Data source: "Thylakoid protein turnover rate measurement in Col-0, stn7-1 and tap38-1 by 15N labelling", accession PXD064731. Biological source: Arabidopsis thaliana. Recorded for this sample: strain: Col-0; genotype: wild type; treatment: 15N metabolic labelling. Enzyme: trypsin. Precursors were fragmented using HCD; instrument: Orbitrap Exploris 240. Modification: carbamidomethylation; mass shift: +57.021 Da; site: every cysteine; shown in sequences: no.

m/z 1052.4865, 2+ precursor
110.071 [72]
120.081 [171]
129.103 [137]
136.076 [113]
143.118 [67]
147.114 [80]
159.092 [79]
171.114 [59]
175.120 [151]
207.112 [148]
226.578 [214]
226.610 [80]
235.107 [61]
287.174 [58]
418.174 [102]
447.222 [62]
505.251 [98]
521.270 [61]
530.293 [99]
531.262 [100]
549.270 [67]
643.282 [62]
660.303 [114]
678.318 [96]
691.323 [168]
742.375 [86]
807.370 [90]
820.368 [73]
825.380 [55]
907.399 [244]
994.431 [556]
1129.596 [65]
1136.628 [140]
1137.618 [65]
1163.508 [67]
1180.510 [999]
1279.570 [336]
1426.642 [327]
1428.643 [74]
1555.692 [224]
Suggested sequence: SFGSGLEFVWSSEGECAVR 99%
Chemical formula: C92H134N24O31S; Mass error: +10.3 ppm; Bond coverage: 11 of 18; Residues the ladder does not order: S1-F2, G3-L6, G14-E15, C16-V18
What each peak is: {"y10": 1180.51, "y9": 994.43, "y11": 1279.57, "y12": 1426.64, "y8": 907.40, "y13": 1555.69, "F immonium": 120.08, "y6": 691.32, "y1": 175.12, "a2": 207.11, "b7-H2O": 660.30, "b5-H2O": 418.17, "b6-H2O": 531.26, "y4": 505.25, "b7": 678.32, "b8-H2O": 807.37, "W immonium": 159.09, "y7": 820.37, "int GL-CO": 143.12, "b6": 549.27, "b2": 235.11, "int GL": 171.11, "b8": 825.38}